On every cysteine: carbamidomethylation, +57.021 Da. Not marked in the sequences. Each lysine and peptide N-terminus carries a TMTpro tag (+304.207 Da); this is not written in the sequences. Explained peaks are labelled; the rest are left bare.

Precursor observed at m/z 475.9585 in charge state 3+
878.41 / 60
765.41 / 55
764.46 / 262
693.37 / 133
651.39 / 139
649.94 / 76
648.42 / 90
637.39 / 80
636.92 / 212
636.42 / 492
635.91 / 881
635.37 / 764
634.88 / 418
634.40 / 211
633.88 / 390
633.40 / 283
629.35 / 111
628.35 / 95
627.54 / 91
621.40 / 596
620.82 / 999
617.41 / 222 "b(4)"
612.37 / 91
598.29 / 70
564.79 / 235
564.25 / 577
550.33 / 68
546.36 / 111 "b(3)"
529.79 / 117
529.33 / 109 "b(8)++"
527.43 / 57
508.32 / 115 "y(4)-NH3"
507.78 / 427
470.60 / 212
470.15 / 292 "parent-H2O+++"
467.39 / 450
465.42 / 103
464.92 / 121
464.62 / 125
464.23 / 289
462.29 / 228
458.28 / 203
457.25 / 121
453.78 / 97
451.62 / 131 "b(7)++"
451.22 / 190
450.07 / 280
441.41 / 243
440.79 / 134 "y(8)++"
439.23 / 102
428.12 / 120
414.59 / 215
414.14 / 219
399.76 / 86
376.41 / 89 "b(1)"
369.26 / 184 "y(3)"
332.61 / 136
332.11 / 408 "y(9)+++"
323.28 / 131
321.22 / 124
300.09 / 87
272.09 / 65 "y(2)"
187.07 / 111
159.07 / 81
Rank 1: AGLAVGQRPPR
Certainty: 0.90
Modifications: only the fixed ones; Precursor error: -0.0 ppm; Bonds covered: 7 of 10; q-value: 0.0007; Taxon: Streptomyces formicae; Neutral mass: 1424.854 Da; Order not fixed by the main ion series: V5-Q7, P10-R11

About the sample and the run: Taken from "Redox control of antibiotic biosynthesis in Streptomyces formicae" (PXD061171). This sample is of Streptomyces formicae origin. Recorded for this sample: material: whole-cell biomass; medium: SFM agar; time: 5 days growth. Enzyme: trypsin. Setup: Orbitrap Eclipse, CID. MS2 resolution: low (0.5 m/z tolerance).